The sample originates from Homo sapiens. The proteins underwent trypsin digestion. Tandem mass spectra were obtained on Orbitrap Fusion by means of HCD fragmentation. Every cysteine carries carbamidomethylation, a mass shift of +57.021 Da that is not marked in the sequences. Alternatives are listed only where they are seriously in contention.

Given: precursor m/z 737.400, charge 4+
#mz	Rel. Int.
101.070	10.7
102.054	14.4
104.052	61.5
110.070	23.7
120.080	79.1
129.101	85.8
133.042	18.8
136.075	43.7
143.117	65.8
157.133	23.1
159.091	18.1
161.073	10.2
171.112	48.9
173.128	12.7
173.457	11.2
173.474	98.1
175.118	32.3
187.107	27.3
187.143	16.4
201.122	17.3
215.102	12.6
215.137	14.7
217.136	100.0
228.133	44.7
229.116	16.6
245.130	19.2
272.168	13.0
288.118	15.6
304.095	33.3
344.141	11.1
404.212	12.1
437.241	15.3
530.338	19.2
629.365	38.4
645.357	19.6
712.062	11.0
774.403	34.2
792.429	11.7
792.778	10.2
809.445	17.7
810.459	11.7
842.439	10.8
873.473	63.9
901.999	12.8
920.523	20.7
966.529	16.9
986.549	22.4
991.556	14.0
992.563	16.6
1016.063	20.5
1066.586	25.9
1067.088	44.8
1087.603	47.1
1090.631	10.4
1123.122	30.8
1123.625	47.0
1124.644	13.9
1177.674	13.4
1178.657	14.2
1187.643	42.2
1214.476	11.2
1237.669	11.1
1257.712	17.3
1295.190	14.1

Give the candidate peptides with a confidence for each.
VAGMDVELTVEERNLLSVAYKNVIGAR (confident)

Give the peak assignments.
143.117 (a2), 104.052 (immonium M), 171.112 (b2), 1123.625 (y20(2+) M+1), 1067.088 (y19(2+) M+1), 228.133 (b3), 136.075 (immonium Y), 1187.643 (y21(2+)), 629.365 (y6), 304.095 (GMD internal), 175.118 (y1), 1123.122 (y20(2+)), 1066.586 (y19(2+)), 920.523 (y8), 1016.063 (y18(2+)), 966.529 (y17(2+)), 992.563 (y9 M+1), 102.054 (immonium E), 1178.657 (y21-H2O(2+)), 991.556 (y9), 1177.674 (y11), 901.999 (y16(2+)), 344.141 (DVE internal), 1090.631 (y10)